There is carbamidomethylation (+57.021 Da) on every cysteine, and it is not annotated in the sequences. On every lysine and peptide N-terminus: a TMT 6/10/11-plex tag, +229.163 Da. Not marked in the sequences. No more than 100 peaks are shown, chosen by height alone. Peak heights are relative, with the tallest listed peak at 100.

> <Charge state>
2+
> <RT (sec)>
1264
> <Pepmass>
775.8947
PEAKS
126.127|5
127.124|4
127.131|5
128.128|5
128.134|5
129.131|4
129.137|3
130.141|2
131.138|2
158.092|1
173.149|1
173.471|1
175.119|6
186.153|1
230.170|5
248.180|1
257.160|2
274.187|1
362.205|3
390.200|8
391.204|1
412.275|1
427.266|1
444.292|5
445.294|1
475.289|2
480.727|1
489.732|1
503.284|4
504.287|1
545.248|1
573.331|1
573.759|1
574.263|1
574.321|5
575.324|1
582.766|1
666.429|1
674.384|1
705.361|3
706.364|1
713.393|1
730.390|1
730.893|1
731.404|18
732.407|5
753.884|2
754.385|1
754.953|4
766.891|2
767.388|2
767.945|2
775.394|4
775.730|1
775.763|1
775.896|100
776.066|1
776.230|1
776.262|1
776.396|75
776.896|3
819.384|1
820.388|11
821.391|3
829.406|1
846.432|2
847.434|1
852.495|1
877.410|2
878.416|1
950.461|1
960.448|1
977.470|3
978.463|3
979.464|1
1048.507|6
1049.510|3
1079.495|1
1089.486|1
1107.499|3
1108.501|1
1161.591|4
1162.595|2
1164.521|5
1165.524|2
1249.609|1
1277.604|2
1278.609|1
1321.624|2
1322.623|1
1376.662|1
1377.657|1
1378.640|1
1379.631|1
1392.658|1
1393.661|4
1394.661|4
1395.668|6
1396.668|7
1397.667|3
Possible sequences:
1. CIAMDGTEGLVR - almost certain
PTMs: only the fixed ones
Calculated mass: 1549.7795 Da
Precursor mass error: -3.0 ppm
Matched intensity: 67%
Fragment assignments: 775.896 [p(2+)], 731.404 [y7], 820.388 [b5], 390.200 [b1], 175.119 [y1], 1048.507 [y10], 230.170 [whole tag], 444.292 [y4], 1164.521 [b9], 127.131 [reporter ion], 128.128 [reporter ion], 128.134 [reporter ion], 732.407 [y7 iso1], 126.127 [reporter ion], 574.321 [b3], 1161.591 [y11], 129.131 [reporter ion], 127.124 [reporter ion], 503.284 [b2], 362.205 [a1], 821.391 [b5 iso1], 705.361 [b4], 1107.499 [b8], 978.463 [b7], 977.470 [y9], 1049.510 [y10 iso1], 129.137 [reporter ion], 1165.524 [b9 iso1], 130.141 [reporter ion], 846.432 [y8], 1277.604 [b10], 766.891 [p-H2O(2+)], 131.138 [reporter ion], 475.289 [a2], 1162.595 [y11 iso1], 767.388 [p-H2O(2+) iso1], 257.160 [y2-NH3], 877.410 [b6], 1278.609 [b10 iso1], 1376.662 [b11], 1108.501 [b8 iso1], 445.294 [y4 iso1], 575.324 [b3 iso1], 391.204 [b1 iso1], 480.727 [y9-NH3(2+)], 1377.657 [b11 iso1], 960.448 [b7-H2O], 847.434 [y8 iso1], 706.364 [b4 iso1], 274.187 [y2], 158.092 [y1-NH3], 427.266 [y4-NH3], 504.287 [b2 iso1], 979.464 [b7 iso1], 1249.609 [a10], 829.406 [y8-NH3], 878.416 [b6 iso1], 950.461 [a7], 573.331 [y5], 713.393 [y7-H2O], 674.384 [y6], 1089.486 [b8-H2O]

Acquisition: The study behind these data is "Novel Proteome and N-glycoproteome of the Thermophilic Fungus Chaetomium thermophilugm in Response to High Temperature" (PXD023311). In terms of species, the sample is from Thermochaetoides thermophila. Protein cleavage by trypsin. The fragmentation method was HCD, and the measurements were made on Q Exactive Plus.